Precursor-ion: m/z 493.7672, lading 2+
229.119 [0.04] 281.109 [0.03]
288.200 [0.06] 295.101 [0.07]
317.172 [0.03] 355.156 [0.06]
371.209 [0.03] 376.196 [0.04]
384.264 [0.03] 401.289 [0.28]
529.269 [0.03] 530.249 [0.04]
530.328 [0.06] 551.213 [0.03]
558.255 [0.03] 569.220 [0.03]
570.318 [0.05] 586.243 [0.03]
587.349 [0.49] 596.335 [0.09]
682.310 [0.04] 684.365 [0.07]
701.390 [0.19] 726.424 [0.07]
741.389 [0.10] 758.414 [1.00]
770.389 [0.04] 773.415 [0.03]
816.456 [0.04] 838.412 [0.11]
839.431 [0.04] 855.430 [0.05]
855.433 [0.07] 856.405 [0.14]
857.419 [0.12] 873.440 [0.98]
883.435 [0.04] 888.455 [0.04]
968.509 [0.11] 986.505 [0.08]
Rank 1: LDGNGELIR
Certainty: 99%
Modifications: none | Share of listed intensity explained: 75% | Bonds covered: 7 of 8 | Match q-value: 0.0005 | Protein match: Acetylglutamate kinase (argB, B8GYF5) | Species: Caulobacter vibrioides
Ions assigned: {"b2": 229.119, "y2": 288.200, "y3-NH3": 384.264, "y3": 401.289, "y4": 530.328, "b6-NH3": 569.220, "y5-NH3": 570.318, "b6": 586.243, "y5": 587.349, "b7-NH3": 682.310, "y6-NH3": 684.365, "y6": 701.390, "y7-NH3": 741.389, "y7": 758.414, "y8-H2O": 855.433, "y8-NH3": 856.405, "y8": 873.440}

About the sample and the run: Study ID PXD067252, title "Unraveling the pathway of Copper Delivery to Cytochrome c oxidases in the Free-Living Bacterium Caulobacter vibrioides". The sample under study is from Caulobacter vibrioides NA1000. Recorded for this sample: strain: NA1000; material: whole cells. Cleaved with trypsin. Source instrument: timsTOF Pro.